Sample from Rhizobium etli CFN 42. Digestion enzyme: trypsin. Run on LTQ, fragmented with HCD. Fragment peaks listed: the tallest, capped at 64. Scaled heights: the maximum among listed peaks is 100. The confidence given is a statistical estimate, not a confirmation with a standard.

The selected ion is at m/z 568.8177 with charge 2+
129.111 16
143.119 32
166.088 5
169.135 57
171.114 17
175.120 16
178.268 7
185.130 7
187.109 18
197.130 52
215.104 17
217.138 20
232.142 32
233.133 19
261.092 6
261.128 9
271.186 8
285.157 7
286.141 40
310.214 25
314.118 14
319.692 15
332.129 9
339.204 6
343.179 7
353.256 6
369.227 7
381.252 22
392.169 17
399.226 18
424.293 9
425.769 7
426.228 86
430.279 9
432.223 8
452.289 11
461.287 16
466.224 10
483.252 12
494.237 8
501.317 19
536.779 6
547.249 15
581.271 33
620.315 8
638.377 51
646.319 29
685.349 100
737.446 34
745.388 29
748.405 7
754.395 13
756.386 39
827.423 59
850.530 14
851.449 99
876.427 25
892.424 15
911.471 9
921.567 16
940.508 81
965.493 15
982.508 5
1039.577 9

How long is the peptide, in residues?
Residues: 11.

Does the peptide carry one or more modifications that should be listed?
Negative.

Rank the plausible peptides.
1) PVLAAPAMNPR - 99%

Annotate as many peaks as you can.
y1 at 175.120, y6 at 685.349, y6^2 at 343.179, y7 at 756.386, y8 at 827.423, y9 at 940.508, y10 at 1039.577, b2 at 197.130, b3 at 310.214, b4 at 381.252, b5 at 452.289, y5-17^2 at 286.141, a2 at 169.135, a4 at 353.256, a5 at 424.293

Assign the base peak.
The signal at m/z 685.349 is annotated y6: the last 6 residues (PAMNPR), charge 1+.

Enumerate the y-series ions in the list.
y1, y6, y7, y8, y9 and y10.

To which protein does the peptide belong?
Coenzyme A biosynthesis bifunctional protein CoaBC (dfp, Q2KDC2), residues 117 to 127.